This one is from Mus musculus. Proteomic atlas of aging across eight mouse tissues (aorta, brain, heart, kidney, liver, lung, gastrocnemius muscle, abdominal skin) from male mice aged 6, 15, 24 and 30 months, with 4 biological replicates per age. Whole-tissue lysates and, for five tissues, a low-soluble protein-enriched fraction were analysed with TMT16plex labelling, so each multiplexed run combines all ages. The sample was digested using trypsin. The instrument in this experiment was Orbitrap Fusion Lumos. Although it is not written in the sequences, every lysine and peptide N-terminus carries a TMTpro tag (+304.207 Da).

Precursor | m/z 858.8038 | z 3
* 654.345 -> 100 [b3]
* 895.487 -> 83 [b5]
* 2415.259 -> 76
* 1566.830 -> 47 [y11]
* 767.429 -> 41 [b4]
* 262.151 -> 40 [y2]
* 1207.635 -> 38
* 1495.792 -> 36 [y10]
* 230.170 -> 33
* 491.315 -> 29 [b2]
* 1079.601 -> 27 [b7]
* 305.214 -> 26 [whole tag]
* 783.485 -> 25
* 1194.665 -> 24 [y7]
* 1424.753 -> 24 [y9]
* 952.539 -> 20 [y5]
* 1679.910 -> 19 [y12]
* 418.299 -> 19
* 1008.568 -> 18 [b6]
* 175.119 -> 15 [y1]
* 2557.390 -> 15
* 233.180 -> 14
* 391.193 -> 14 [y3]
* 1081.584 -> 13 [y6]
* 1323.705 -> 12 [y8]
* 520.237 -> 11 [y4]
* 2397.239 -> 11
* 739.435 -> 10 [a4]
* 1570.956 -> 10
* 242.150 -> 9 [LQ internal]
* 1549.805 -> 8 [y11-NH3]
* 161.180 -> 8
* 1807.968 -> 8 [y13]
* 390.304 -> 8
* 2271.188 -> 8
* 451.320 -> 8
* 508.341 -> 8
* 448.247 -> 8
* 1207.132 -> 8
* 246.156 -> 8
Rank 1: SVM[Dioxidation]LQIAATELEKEESR
Chance of being right: 90%
Other candidates: none
Modified residues: dioxidation on M3; Chemical formula: C97[13C]14H190N24[15N]4O38S; Error: +1.1 ppm; Backbone bonds with an ion: 15 of 16; Order not shown by the fragments: S1-V2